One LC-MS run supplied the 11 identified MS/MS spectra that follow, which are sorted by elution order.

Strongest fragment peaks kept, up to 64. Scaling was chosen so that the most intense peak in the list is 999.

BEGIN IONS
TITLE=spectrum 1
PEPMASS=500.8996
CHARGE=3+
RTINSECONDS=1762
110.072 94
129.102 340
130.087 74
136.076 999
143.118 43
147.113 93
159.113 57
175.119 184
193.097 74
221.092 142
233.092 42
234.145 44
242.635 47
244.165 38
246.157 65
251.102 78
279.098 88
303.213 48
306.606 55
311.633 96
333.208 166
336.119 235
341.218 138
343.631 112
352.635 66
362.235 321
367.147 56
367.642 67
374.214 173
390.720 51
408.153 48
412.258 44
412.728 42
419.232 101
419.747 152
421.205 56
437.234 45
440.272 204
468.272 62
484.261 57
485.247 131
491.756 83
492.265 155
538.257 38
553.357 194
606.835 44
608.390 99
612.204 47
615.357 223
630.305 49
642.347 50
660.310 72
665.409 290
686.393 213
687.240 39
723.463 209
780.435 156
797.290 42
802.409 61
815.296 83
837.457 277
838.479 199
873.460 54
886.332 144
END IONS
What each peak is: 110.072 immonium H; 175.119 y1; 233.092 b4-H2O++; 246.157 y2; 306.606 b5-H2O++; 374.214 y3; 408.153 b7++; 484.261 y4-H2O; 485.247 y4-NH3; 612.204 b5-H2O; 615.357 y5; 686.393 y6; 687.240 b6; 797.290 b7-H2O; 815.296 b7; 886.332 b8
Call: ESHEM(ox)GQALQQAR (99%)
Cleavages seen: 6 of 12; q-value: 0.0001; From protein: Sperm-associated antigen 5 (SPAG5, Q96R06); Location: 489-501

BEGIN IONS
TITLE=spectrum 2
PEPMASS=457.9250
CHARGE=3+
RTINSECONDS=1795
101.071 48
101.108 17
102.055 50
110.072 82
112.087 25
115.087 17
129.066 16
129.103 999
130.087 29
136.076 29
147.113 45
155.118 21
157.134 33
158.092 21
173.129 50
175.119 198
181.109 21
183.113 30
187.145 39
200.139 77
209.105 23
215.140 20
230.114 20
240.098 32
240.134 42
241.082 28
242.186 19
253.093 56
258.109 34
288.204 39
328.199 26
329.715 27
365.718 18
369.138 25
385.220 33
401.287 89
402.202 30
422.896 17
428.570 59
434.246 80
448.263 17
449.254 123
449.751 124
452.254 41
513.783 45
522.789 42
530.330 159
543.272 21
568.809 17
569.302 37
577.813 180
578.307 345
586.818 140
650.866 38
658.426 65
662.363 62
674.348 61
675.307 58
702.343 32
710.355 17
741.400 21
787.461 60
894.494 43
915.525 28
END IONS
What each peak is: 101.071 immonium Q; 101.108 immonium K; 102.055 immonium E; 112.087 immonium R-NH3; 158.092 y1-NH3; 175.119 y1; 183.113 b2-NH3; 200.139 b2; 230.114 int. QE-CO; 240.098 int. QE-H2O; 258.109 int. QE; 288.204 y2; 328.199 b3; 329.715 y5++; 401.287 y3; 434.246 y10+++; 449.751 y7-NH3++; 452.254 precursor-NH3+++; 513.783 y8-H2O++; 522.789 y8++; 530.330 y4; 577.813 y9-H2O++; 578.307 y9-NH3++; 586.818 y9++; 650.866 y10++; 658.426 y5; 787.461 y6; 915.525 y7
Call: AKQEQEKELLR (99%)
Cleavages seen: 10 of 10; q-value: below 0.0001

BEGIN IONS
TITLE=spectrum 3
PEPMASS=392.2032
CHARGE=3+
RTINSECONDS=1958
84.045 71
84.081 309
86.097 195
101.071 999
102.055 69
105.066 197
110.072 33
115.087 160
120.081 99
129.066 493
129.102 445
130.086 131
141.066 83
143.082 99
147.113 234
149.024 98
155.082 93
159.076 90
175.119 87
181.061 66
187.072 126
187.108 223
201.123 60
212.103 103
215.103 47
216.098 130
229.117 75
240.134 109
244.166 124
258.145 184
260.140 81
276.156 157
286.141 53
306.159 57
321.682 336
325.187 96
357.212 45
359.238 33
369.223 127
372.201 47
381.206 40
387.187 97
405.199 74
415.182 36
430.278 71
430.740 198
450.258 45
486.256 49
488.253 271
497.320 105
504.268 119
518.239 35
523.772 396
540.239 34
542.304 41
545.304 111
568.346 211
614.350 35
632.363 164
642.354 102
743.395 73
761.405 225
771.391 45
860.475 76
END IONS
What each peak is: 84.045 immonium E-H2O; 84.081 immonium K-NH3; 101.071 a2; 102.055 immonium E; 115.087 int. AA-CO; 129.066 b2; 129.102 y1-H2O; 130.086 y1-NH3; 143.082 int. AA; 147.113 y1; 159.076 int. AD-CO; 187.072 int. AD; 187.108 int. DV-CO; 201.123 int. VE-CO; 215.103 int. DV; 229.117 int. VE; 258.145 y2-H2O; 276.156 y2; 286.141 int. ADV; 357.212 int. VEK; 372.201 y6-H2O++; 381.206 y6++; 387.187 y3-H2O; 405.199 y3; 415.182 int. ADVE; 430.740 y7++; 486.256 y4-H2O; 488.253 y8++; 504.268 y4; 523.772 y9++; 614.350 y5-H2O; 632.363 y5; 743.395 y6-H2O; 761.405 y6; 860.475 y7
Call: GAADVEKVEEK (99%)
Cleavages seen: 9 of 10; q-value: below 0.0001; From protein: Chromodomain-helicase-DNA-binding protein 4 (CHD4, Q14839); Location: 1637-1647

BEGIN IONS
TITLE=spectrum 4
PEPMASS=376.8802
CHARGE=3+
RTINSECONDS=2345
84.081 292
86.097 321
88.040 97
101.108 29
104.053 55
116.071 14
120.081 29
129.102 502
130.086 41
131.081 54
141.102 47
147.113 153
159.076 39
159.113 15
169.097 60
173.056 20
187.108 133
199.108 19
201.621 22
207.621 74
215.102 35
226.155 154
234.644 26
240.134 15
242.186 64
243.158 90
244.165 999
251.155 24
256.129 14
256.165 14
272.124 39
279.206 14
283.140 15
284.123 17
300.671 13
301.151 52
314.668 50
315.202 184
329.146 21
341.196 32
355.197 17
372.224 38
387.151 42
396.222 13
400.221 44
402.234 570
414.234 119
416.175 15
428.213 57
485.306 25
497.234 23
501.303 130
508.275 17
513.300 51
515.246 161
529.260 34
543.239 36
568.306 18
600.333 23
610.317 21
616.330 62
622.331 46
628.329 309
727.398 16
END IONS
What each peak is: 84.081 immonium K-NH3; 86.097 immonium L/I; 88.040 immonium D; 101.108 immonium K; 129.102 y1-H2O; 130.086 y1-NH3; 131.081 int. SA-CO; 141.102 b3-H2O++; 147.113 y1; 159.076 int. SA; 159.113 int. VS-CO; 169.097 int. AP; 173.056 int. GD; 187.108 int. VS; 199.108 b4-NH3++; 201.621 y4++; 207.621 b4++; 215.102 int. DV; 226.155 y2-H2O; 242.186 b2; 244.165 y2; 251.155 y5++; 256.129 int. SAP; 272.124 int. GDV; 301.151 int. KGD; 314.668 b6++; 315.202 y3; 355.197 b7-H2O++; 387.151 int. GDVD; 396.222 b4-H2O; 400.221 int. KGDV; 402.234 y4; 414.234 b4; 485.306 a5; 501.303 y5; 508.275 y10++; 513.300 b5; 600.333 a6; 610.317 b6-H2O; 616.330 y6; 628.329 b6; 727.398 b7
Call: IKGDVDVSAPK (98%)
Cleavages seen: 9 of 10; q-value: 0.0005; From protein: Neuroblast differentiation-associated protein AHNAK (AHNAK, Q09666); Location: 2326-2336

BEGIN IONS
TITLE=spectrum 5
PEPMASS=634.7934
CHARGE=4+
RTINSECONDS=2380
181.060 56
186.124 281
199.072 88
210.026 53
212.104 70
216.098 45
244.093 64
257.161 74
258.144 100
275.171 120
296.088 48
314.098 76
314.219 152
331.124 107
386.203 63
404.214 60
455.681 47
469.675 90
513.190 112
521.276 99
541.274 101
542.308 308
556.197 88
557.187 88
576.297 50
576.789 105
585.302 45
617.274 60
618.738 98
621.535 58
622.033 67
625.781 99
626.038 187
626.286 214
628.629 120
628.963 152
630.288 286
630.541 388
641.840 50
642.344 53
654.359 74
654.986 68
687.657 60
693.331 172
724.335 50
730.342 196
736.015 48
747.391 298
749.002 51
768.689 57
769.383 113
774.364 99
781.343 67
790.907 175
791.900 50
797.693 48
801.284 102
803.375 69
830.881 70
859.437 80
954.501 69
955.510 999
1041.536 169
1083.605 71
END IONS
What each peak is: 186.124 int. GK; 199.072 b2-NH3; 212.104 int. PN; 216.098 b2; 244.093 int. DQ; 257.161 y2-H2O; 258.144 y2-NH3; 275.171 y2; 314.098 b3-NH3; 331.124 b3; 386.203 y3-H2O; 404.214 y3; 469.675 b8-H2O++; 513.190 b9-H2O++; 521.276 y9++; 541.274 y4; 556.197 b5-H2O; 557.187 b5-NH3; 576.297 y10-H2O++; 576.789 y10-NH3++; 585.302 y10++; 618.738 b11-H2O++; 630.288 precursor-H2O++++; 630.541 precursor-NH3++++; 641.840 y11++; 642.344 y11++ iso1; 654.359 y5; 654.986 y17+++; 693.331 y18+++; 736.015 y19+++; 747.391 y13++; 769.383 y6; 774.364 y20+++; 790.907 y14++; 801.284 b7-H2O; 803.375 y21+++; 859.437 y15++; 954.501 y8; 1041.536 y9
Call: QSDQDMNHSPNIQSGKDIHEQK (99%)
Cleavages seen: 17 of 21; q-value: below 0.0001; From protein: Centrosome-associated protein 350 (CEP350, Q5VT06); Location: 2333-2354

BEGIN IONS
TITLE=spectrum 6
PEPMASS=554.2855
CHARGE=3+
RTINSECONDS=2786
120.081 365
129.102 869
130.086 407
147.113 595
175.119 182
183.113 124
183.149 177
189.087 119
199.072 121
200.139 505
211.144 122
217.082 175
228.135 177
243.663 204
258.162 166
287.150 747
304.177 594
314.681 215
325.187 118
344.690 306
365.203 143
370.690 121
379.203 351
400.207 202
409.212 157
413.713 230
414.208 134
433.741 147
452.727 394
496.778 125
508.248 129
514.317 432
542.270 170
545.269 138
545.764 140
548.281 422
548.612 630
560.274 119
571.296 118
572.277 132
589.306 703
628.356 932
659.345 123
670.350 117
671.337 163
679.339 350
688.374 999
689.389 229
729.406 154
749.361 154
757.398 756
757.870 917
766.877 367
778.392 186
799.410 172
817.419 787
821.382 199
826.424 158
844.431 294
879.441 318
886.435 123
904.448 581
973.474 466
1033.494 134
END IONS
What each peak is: 120.081 immonium F; 129.102 y1-H2O; 130.086 y1-NH3; 147.113 y1; 183.149 int. PL-CO; 189.087 int. ES-CO; 199.072 int. ES-H2O; 200.139 int. LN-CO; 211.144 int. PL; 217.082 int. ES; 228.135 int. LN; 287.150 b2-NH3; 304.177 b2; 314.681 b5++; 325.187 int. PLN; 344.690 y6++; 370.690 b6-NH3++; 379.203 b6++; 400.207 y7-H2O++; 409.212 y7++; 413.713 b7-H2O++; 414.208 b7-NH3++; 452.727 y8++; 508.248 y9-H2O++; 514.317 b4; 548.281 precursor-H2O+++; 548.612 precursor-NH3+++; 571.296 y5-H2O; 572.277 y5-NH3; 589.306 y5; 628.356 b5; 679.339 y12++; 688.374 y6; 729.406 a6; 749.361 b13-NH3++; 757.398 b6; 757.870 b13++; 799.410 y7-H2O; 817.419 y7; 826.424 b7-H2O; 844.431 b7; 886.435 y8-H2O; 904.448 y8; 973.474 b8; 1033.494 y9
Call: FRPLNESEVNRGDK (99%)
Cleavages seen: 8 of 13; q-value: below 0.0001

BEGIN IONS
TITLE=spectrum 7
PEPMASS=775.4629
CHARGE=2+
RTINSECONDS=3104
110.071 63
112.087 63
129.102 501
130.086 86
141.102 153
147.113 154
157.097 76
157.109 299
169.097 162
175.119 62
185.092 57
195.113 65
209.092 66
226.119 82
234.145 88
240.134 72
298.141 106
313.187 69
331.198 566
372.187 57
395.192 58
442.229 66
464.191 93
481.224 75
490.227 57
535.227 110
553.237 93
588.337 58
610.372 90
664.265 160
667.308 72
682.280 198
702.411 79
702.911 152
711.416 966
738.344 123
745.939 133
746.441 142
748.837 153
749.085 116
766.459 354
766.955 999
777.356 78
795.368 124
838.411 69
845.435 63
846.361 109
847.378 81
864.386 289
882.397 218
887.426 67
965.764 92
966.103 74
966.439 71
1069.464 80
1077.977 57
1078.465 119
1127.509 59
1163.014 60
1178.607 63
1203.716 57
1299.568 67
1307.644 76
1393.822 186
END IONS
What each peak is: 112.087 immonium R-NH3; 129.102 y1-H2O; 130.086 y1-NH3; 147.113 y1; 234.145 y2; 313.187 y3-H2O; 331.198 y3; 610.372 b12++; 702.411 b14++; 766.459 precursor-H2O++; 766.955 precursor-NH3++; 1393.822 y14
Call: RPAVASARPSILPSK (90%)
Cleavages seen: 4 of 14; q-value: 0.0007; From protein: Microtubule-associated protein 4 (MAP4, P27816); Location: 755-769

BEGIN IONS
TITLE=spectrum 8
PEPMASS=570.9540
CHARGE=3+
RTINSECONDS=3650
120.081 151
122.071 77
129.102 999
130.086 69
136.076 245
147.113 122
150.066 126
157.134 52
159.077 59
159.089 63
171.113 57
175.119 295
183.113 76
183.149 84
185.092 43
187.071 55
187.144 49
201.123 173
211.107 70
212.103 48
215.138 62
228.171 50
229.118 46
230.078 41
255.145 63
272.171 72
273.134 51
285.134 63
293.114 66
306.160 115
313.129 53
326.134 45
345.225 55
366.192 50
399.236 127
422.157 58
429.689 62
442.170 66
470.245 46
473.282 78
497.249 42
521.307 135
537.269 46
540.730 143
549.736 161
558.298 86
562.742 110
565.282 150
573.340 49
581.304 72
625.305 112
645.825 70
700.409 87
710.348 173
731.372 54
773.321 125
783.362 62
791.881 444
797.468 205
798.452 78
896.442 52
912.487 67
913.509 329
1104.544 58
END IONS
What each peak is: 136.076 immonium Y; 175.119 y1; 211.107 b3++; 306.160 y2; 422.157 int. YEE; 565.282 precursor-NH3+++; 581.304 y9++; 645.825 y10++; 710.348 y11++; 783.362 y12-NH3++; 791.881 y12++
Call: KYEETRQEVLEMR (99%)
Cleavages seen: 6 of 12; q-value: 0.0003; From protein: Transforming acidic coiled-coil-containing protein 1 (TACC1, O75410); Location: 627-639

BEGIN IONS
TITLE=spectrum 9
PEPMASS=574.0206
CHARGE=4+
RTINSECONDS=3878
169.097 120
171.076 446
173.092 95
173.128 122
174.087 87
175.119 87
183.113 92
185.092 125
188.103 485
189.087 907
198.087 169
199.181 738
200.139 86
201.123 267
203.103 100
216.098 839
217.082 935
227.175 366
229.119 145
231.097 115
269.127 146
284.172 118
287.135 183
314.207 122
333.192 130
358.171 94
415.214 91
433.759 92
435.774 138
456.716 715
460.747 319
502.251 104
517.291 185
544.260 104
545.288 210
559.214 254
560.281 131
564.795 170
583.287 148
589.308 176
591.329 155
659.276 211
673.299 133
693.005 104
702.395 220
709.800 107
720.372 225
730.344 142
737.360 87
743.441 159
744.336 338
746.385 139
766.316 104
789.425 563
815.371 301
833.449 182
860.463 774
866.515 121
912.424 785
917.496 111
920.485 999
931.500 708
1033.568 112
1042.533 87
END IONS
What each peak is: 189.087 a2; 217.082 b2; 284.172 y2; 415.214 y3; 456.716 y8++; 544.260 y4; 673.299 y5; 693.005 y19+++; 744.336 y6; 815.371 y7; 912.424 y8
Call: SEVEEGHGKLPSMPAAEEMHK (90%)
Cleavages seen: 8 of 20; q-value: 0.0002; From protein: Protein ITPRID2 (ITPRID2, P28290); Location: 1192-1212
Likely co-fragmented peptide: NTAASLQQWK (2+), giving 216.098 b2; 287.135 b3; 333.192 y2; 358.171 b4; 589.308 y4; 702.395 y5; 789.425 y6; 860.463 y7; 931.500 y8

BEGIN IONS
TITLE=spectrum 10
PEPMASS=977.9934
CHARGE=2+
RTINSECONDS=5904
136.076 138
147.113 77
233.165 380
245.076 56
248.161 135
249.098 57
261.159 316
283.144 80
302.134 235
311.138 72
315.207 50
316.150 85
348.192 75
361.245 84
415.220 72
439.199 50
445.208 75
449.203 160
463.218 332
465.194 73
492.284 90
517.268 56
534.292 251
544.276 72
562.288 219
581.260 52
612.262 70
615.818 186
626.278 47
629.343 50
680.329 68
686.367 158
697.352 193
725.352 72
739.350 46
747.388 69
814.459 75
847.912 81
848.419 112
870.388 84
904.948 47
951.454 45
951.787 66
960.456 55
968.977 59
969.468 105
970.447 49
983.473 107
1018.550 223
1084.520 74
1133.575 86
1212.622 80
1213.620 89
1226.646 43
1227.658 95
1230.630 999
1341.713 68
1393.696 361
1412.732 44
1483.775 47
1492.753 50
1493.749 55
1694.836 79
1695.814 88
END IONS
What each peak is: 136.076 immonium Y; 147.113 y1; 233.165 a2; 248.161 y2; 261.159 b2; 302.134 int. SDV; 316.150 int. LSD; 348.192 b3; 361.245 y3; 415.220 int. LSDV; 445.208 b4-H2O; 463.218 b4; 465.194 int. SDVY; 492.284 y4; 534.292 a5; 544.276 b5-H2O; 562.288 b5; 615.818 y11++; 629.343 y5; 686.367 y6; 697.352 y12++; 725.352 b6; 814.459 y7; 847.912 y15++; 848.419 y15++ iso1; 968.977 precursor-H2O++; 969.468 precursor-NH3++; 1018.550 y9; 1133.575 y10; 1212.622 y11-H2O; 1213.620 y11-H2O iso1; 1230.630 y11; 1393.696 y12; 1492.753 y13; 1493.749 y13 iso1; 1694.836 y15
Call: FLSDVYPDGFKGHMLTK (99%)
Cleavages seen: 14 of 16; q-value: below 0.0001; From protein: Propionyl-CoA carboxylase alpha chain, mitochondrial (PCCA, P05165); Location: 503-519

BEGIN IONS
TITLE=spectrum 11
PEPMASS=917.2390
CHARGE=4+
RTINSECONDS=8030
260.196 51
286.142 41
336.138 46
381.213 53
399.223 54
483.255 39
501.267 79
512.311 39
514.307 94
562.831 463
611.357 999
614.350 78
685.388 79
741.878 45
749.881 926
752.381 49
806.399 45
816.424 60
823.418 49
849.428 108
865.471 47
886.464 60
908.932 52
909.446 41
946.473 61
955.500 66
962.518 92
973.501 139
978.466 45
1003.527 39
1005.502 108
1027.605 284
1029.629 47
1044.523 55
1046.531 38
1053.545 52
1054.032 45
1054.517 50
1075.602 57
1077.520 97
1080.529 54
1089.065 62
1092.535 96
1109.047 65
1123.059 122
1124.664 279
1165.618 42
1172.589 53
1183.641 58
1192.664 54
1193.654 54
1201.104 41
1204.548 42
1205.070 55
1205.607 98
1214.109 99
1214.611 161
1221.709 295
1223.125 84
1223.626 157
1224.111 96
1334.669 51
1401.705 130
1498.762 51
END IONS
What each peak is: 260.196 y2; 286.142 b3; 381.213 b4-H2O; 399.223 b4; 512.311 b5; 514.307 y9++; 562.831 y10++; 611.357 y11++; 741.878 b14-H2O++; 806.399 b15-H2O++; 886.464 b8; 955.500 b9-H2O; 973.501 b9; 1027.605 y9; 1123.059 b21++; 1124.664 y10; 1165.618 b11-H2O; 1172.589 b22++; 1183.641 b11; 1214.109 b23-H2O++; 1214.611 b23-NH3++; 1221.709 y11; 1223.125 b23++; 1223.626 b23++ iso1
Call: EVGLLKDMSPLSETEMALGKDVTPPPETEVVLIK (90%)
Cleavages seen: 12 of 33; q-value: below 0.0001; From protein: Microtubule-associated protein 4 (MAP4, P27816); Location: 499-532

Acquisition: The study covers Homo sapiens and Mus musculus. The protein sample was treated with trypsin for digestion. Spectra were acquired on Q Exactive.